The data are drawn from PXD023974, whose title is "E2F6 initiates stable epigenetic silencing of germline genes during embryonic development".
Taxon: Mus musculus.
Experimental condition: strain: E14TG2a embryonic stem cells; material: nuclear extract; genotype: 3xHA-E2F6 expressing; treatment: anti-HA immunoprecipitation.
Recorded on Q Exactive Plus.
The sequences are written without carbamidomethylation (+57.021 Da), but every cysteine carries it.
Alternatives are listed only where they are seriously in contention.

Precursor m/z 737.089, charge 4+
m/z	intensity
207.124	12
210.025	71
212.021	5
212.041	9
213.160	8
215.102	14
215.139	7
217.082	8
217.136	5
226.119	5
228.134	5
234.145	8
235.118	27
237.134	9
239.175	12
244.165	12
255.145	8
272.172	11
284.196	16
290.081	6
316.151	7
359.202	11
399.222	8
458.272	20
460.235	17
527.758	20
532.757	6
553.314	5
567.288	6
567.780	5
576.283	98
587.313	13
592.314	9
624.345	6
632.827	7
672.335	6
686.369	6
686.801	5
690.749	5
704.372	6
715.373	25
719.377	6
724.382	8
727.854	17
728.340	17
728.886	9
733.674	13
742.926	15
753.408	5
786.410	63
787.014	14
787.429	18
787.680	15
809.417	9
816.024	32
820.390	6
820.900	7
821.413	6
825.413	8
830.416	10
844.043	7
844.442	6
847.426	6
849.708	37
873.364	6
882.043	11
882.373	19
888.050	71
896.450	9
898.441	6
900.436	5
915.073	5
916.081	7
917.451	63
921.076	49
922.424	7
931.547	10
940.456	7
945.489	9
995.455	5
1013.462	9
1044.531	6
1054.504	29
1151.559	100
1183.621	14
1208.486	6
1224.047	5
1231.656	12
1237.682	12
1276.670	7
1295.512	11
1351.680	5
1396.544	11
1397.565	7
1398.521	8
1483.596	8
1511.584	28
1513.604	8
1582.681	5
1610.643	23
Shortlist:
  ALVDTSCSSNRDCGASLPHMAQEVSPR [secure]
PTMs: only the fixed ones
Chemical formula: C117H193N39O44S3
Theoretical neutral mass: 2944.3226 Da
Matched intensity: 54%
Bonds covered: 17 of 26
Neutral mass: 2944.327 Da
Stretches of unproven order: A1-L2, S6-C7, S8-D12, C13-A15, P26-R27
Fragment matches: 272.17 y2; 359.20 y3; 458.27 y4; 715.37 y6; 786.41 y7; 917.45 y8; 1054.50 y9; 527.76 y9^2; 1151.56 y10; 576.28 y10^2; 632.83 y11^2; 1351.68 y12; 820.39 y15^2; 733.67 y20^3; 816.02 y22^3; 849.71 y23^3; 888.05 y24^3; 921.08 y25^3; 284.20 b3; 399.22 b4; 787.01 b22^3; 255.15 y2-NH3; 900.44 y8-NH3; 567.29 y10-H2O^2; 207.12 internal PH-CO; 213.16 internal LV; 215.10 internal VD; 217.08 internal DT; 235.12 internal PH; 316.15 internal VDT; 567.78 y10-H2O^2+i; 820.90 y15^2+i; 821.41 y15^2+2i